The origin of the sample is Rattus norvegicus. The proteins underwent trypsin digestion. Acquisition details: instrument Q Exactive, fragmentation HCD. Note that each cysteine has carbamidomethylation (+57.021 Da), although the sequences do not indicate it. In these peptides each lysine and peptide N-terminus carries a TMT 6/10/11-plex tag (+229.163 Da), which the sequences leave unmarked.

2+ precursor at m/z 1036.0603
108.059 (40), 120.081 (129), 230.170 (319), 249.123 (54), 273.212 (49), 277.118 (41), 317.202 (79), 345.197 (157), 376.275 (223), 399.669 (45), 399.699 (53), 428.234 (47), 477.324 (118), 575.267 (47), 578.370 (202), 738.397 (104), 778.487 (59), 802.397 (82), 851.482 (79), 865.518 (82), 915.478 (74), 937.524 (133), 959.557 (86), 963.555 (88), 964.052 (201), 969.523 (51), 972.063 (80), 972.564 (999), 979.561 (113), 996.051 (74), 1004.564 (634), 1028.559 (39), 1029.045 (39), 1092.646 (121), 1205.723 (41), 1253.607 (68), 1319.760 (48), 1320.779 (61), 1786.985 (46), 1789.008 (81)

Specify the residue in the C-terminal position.
K = lysine.

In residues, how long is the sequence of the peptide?
Number of residues: 14.

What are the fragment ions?
230.170 [whole tag], 376.275 [y1], 578.370 [y3], 345.197 [b1], 1092.646 [y8], 477.324 [y2], 979.561 [y7], 802.397 [b5-CH4SO], 865.518 [y6], 317.202 [a1], 915.478 [b6-CH4SO], 778.487 [y5], 1319.760 [y10], 575.267 [b3-CH4SO], 428.234 [b2-CH4SO], 1205.723 [y9], 1028.559 [b7-CH4SO]

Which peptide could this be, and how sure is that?
DM[Oxidation]M[Oxidation]LNIINSSITTK - near certain, 99%

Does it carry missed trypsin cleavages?
No missed cleavages.

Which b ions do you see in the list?
b1.